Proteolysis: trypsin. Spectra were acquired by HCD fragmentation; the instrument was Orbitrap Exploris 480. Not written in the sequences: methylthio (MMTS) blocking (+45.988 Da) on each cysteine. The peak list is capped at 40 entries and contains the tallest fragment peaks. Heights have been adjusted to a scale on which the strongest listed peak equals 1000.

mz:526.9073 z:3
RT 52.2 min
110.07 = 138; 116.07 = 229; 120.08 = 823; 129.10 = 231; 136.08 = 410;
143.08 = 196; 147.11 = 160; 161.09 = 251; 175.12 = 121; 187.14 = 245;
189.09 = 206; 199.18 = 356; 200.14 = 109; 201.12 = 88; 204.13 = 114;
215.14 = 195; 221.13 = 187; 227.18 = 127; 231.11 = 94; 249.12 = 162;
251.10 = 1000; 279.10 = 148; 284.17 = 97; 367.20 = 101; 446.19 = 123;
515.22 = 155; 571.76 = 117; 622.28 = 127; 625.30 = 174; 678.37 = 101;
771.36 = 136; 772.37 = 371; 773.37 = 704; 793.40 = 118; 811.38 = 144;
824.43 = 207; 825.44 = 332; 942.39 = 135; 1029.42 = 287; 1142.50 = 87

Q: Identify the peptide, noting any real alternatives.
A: STFTLSCDGSLHHK
Certainty: 99%
Other possibilities: n/a

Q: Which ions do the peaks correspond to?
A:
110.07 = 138 imm. H; 116.07 = 229 none; 120.08 = 823 imm. F; 129.10 = 231 y1-H2O; 136.08 = 410 none;
143.08 = 196 none; 147.11 = 160 y1; 161.09 = 251 a2; 175.12 = 121 none; 187.14 = 245 none;
189.09 = 206 b2; 199.18 = 356 none; 200.14 = 109 none; 201.12 = 88 none; 204.13 = 114 none;
215.14 = 195 none; 221.13 = 187 none; 227.18 = 127 none; 231.11 = 94 none; 249.12 = 162 none;
251.10 = 1000 none; 279.10 = 148 none; 284.17 = 97 y2; 367.20 = 101 none; 446.19 = 123 none;
515.22 = 155 y9 2+; 571.76 = 117 y10 2+; 622.28 = 127 y11 2+; 625.30 = 174 none; 678.37 = 101 y6;
771.36 = 136 none; 772.37 = 371 none; 773.37 = 704 none; 793.40 = 118 y7; 811.38 = 144 none;
824.43 = 207 none; 825.44 = 332 none; 942.39 = 135 y8; 1029.42 = 287 y9; 1142.50 = 87 y10